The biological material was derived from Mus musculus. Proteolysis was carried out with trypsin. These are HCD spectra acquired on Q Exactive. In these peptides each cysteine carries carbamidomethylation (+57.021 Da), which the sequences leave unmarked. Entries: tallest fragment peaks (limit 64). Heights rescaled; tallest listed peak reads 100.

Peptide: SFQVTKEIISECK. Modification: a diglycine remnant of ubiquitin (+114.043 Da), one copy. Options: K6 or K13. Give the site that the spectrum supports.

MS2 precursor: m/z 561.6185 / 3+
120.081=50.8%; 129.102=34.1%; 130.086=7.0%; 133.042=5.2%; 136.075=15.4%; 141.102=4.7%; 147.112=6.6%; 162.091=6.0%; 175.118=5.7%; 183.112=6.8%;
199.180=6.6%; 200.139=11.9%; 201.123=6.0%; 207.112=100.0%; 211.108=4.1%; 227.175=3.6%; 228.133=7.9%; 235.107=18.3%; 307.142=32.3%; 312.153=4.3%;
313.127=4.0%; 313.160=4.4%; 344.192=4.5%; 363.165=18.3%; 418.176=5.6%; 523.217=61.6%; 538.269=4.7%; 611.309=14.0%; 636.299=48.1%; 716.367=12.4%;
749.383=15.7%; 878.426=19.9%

The fragment evidence, y2 at 307.142, y4 at 523.217 and y5 at 636.299, agrees with K6 but not with K13. The modification resides on K6; written in full, SFQVTK(gg)EIISECK.

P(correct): 99%
Identified fragments:
imm(F)	120.081
y1-18	129.102
y1-17	130.086
imm(C(cam))	133.042
y1	147.112
int(VT-18)	183.112
int(II-28)	199.180
int(QV-28)	200.139
int(VT)	201.123
a2	207.112
int(II)	227.175
int(QV)	228.133
b2	235.107
y2	307.142
int(TK(gg))	344.192
b3	363.165
y3-18	418.176
y4	523.217
y9^2	611.309
y5	636.299
y6	749.383
y7	878.426